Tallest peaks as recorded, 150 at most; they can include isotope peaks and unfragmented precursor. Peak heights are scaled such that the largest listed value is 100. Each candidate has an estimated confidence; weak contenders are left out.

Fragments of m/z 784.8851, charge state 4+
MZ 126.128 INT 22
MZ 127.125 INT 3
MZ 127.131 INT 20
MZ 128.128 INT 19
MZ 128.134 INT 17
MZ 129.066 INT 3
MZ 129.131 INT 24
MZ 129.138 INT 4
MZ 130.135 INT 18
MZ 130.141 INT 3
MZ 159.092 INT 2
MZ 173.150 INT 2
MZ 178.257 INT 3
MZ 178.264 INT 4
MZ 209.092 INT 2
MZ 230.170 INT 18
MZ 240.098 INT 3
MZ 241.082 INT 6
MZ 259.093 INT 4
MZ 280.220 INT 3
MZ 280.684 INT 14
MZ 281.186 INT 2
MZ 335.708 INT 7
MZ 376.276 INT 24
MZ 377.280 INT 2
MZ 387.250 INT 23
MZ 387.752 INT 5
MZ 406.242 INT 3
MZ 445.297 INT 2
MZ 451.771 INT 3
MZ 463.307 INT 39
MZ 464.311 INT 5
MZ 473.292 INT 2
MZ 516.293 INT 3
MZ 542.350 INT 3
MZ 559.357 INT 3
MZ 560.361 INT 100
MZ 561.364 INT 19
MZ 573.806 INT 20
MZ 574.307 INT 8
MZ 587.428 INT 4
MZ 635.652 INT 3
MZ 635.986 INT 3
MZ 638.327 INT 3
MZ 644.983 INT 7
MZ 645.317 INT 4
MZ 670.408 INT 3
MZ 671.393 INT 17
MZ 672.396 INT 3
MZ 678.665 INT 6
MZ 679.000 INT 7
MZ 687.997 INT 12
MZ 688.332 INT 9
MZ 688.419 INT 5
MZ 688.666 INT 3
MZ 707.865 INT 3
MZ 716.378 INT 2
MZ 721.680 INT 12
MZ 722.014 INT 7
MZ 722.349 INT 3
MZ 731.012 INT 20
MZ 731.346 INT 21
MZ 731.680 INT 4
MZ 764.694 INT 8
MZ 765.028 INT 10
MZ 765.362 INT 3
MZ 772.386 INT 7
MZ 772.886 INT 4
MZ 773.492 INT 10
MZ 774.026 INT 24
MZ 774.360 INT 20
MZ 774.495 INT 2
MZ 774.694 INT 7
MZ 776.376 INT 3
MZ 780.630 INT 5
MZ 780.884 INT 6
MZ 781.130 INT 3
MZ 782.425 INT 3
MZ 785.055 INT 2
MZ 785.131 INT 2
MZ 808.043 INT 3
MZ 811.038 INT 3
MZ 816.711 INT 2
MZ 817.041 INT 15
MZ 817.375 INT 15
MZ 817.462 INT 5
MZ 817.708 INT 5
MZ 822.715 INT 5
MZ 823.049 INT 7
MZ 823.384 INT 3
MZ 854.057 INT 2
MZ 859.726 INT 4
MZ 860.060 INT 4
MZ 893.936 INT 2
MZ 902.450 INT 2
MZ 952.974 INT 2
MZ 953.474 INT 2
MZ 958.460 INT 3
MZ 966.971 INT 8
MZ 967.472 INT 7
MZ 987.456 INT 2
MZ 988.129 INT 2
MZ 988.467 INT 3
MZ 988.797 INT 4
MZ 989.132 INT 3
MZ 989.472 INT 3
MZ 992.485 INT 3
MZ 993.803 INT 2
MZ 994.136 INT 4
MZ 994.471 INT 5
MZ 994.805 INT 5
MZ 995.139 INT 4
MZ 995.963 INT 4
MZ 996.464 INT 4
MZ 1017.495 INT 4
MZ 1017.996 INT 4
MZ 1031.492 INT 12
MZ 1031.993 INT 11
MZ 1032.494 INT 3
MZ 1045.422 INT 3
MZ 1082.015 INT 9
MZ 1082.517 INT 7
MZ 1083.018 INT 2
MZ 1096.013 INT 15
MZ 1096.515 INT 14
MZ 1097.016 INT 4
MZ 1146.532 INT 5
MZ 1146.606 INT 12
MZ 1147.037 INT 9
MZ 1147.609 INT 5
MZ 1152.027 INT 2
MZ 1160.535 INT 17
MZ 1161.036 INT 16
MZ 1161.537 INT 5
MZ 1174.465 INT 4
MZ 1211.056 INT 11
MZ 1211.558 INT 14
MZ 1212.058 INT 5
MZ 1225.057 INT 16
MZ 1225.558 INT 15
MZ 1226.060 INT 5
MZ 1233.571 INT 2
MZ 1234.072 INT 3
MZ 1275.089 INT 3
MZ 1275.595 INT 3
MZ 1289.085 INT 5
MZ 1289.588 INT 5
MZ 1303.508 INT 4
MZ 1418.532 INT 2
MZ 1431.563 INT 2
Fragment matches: 376.276 y1; 463.307 y2; 560.361 y3; 280.684 y3^2+; 688.419 y4; 817.462 y5; 995.963 y14^2+; 587.428 b1; 773.492 b3; 387.250 b3^2+; 451.771 b4^2+; 516.293 b5^2+; 1146.606 b6; 573.806 b6^2+; 638.327 b7^2+; 716.378 b8^2+; 902.450 b11^2+; 966.971 b12^2+; 644.983 b12^3+; 1031.492 b13^2+; 687.997 b13^3+; 1096.013 b14^2+; 731.012 b14^3+; 1160.535 b15^2+; 774.026 b15^3+; 1225.057 b16^2+; 817.041 b16^3+; 1289.085 b17^2+; 859.726 b17^3+; 445.297 y2-H2O; 542.350 y3-H2O; 670.408 y4-H2O; 671.393 y4-NH3; 335.708 y4-H2O^2+; 987.456 y14-NH3^2+; 707.865 b8-NH3^2+; 772.386 b9-NH3^2+; 893.936 b11-NH3^2+; 958.460 b12-NH3^2+; 1152.027 b15-NH3^2+; 780.630 precursor-NH3^4+; 241.082 internal EE-H2O; 259.093 internal EE; 159.092 Imm-W; 230.170 intact tag; 126.128 reporter; 127.125 reporter; 127.131 reporter; 128.128 reporter; 128.134 reporter; 129.131 reporter; 129.138 reporter; 130.135 reporter; 130.141 reporter; 281.186 y3^2+ isotope; 377.280 y1 isotope; 387.752 b3^2+ isotope; 464.311 y2 isotope; 561.364 y3 isotope; 574.307 b6^2+ isotope; 645.317 b12^3+ isotope; 672.396 y4-NH3 isotope; 688.332 b13^3+ isotope; 688.666 b13^3+ 2nd isotope; 731.346 b14^3+ isotope; 731.680 b14^3+ 2nd isotope; 772.886 b9-NH3^2+ isotope; 774.360 b15^3+ isotope; 774.495 b3 isotope; 774.694 b15^3+ 2nd isotope; 780.884 precursor-NH3^4+ isotope; 781.130 precursor-NH3^4+ 2nd isotope; 817.375 b16^3+ isotope; 817.708 b16^3+ 2nd isotope; 860.060 b17^3+ isotope; 967.472 b12^2+ isotope; 996.464 y14^2+ isotope; 1031.993 b13^2+ isotope; 1032.494 b13^2+ 2nd isotope; 1096.515 b14^2+ isotope; 1097.016 b14^2+ 2nd isotope; 1147.609 b6 isotope; 1161.036 b15^2+ isotope; 1161.537 b15^2+ 2nd isotope; 1225.558 b16^2+ isotope; 1226.060 b16^2+ 2nd isotope; 1289.588 b17^2+ isotope
Ranking:
- [TMT6plex]-K[TMT6plex]ADEEDEREWGEEEEEQPSK[TMT6plex] (confidence 99%)
PTMs: a TMT 6/10/11-plex tag on the N-terminus, a TMT 6/10/11-plex tag on K1 and a TMT 6/10/11-plex tag on K20
Elemental formula: C124[13C]12H209N30[15N]3O51
Theoretical neutral mass: 3135.5089 Da
Share of listed intensity explained: 77%
Backbone bonds with an ion: 16 of 19
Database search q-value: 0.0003
Precursor neutral mass: 3135.511 Da
Residues whose order the peaks leave open: A2-D3, E9-G11

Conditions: The origin of the sample is Cricetulus griseus. Proteins were digested with trypsin. Instrument: Orbitrap Fusion Lumos (fragmentation by HCD).